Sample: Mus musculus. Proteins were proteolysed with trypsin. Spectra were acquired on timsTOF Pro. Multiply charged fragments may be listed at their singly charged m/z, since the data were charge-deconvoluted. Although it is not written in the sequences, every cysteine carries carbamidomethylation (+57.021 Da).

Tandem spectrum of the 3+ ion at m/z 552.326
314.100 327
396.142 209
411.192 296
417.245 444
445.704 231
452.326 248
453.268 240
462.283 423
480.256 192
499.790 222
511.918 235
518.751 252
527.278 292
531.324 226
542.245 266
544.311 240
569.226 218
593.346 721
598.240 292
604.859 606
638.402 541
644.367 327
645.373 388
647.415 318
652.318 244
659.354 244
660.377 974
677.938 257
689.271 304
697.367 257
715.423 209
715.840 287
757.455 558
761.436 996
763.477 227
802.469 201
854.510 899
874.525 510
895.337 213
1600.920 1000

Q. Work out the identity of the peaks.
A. 417.245: y_3+ +LER, 644.367: y_5+ +NL, 757.455: y_6+ +L, 854.510: y_7+ +P, 452.326: b_4+, 638.402: b_5+ +W

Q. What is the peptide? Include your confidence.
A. KPLIWYPLNLLER (prob. 0.99)

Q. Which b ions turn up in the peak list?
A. b4 and b5.

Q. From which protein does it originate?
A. Translation initiation factor eIF2B subunit gamma (Eif2b3, B1AUN2), residues 33 to 45.

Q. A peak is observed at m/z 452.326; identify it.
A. The annotation at m/z 452.326 is b_4+, which stands for the first 4 residues (KPLI), charge 1+.

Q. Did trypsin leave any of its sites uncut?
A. Zero.